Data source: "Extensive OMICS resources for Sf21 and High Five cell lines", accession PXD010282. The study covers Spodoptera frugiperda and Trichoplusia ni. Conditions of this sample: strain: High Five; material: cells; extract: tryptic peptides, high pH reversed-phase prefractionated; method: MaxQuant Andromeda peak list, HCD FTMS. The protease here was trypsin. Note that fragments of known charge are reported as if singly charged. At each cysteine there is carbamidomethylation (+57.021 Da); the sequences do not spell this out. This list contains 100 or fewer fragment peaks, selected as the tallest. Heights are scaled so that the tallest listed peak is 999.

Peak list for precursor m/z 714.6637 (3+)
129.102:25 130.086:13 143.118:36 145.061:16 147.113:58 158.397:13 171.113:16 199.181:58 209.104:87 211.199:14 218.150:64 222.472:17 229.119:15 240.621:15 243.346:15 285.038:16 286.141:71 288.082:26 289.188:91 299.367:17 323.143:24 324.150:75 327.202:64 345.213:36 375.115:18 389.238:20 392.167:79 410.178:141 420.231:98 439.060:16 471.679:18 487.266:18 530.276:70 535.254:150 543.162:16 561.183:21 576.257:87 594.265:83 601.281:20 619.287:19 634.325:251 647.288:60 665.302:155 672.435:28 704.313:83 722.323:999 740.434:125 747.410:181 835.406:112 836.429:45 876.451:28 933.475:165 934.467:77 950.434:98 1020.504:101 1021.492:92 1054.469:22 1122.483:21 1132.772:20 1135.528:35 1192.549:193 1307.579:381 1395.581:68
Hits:
1. HAGGSPSAGIDGDSGEIVDMAAK - 99%
Modifications: none
Share of listed intensity explained: 82%
Backbone bonds with an ion: 19 of 22
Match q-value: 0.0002
Source protein: T-complex protein 1 subunit gamma (LOC113503333, A0A7E5WJN2)
Species: Trichoplusia ni
Precursor neutral mass: 2140.969 Da
Identified fragments:
* 722.323 = b9
* 1307.579 = y13
* 634.325 = y6
* 1192.549 = y12
* 747.410 = y7
* 933.475 = y9
* 665.302 = b8
* 535.254 = y5
* 410.178 = b5
* 835.406 = b10
* 1020.504 = y10
* 420.231 = y4
* 950.434 = b11
* 289.188 = y3
* 576.257 = b7-18
* 209.104 = b2
* 594.265 = b7
* 704.313 = b9-18
* 392.167 = b5-18
* 324.150 = b8-18^2
* 286.141 = int. GID
* 1395.581 = b16
* 218.150 = y2
* 647.288 = b8-18
* 147.113 = y1
* 143.118 = int. GI-28
* 1135.528 = y11
* 876.451 = y8
* 288.082 = int. DGD
* 129.102 = y1-18
* 323.143 = b4
* 1122.483 = b13
* 375.115 = int. DGDS
* 145.061 = int. GS
* 171.113 = int. GI
* 229.119 = int. ID
* 130.086 = y1-17